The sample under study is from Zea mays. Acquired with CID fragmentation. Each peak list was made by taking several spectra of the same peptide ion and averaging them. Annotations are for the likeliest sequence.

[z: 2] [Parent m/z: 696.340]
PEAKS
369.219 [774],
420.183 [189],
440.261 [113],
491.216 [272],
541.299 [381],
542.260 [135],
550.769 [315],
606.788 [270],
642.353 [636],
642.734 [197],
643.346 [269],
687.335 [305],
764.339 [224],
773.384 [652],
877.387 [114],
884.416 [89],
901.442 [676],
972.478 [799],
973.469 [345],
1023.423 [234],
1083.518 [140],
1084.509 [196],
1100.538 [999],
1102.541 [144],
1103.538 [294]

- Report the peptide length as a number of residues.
  The peptide is 12 residues long.

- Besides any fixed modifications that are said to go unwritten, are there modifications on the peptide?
  Nope.

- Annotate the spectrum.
  y3 369.219
y4 440.261
y5 541.299
y6 642.353
y7 773.384
y8 901.442
y9 972.478
y10 1100.538
y10++ 550.769
b3 420.183
b4 491.216
b9 1023.423
y8-NH3 884.416
y10-NH3 1083.518
y10-NH3++ 542.260
precursor-H2O++ 687.335
y6 13C 643.346
y9 13C 973.469

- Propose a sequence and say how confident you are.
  {"YQQAQMTTAPPR": 0.99}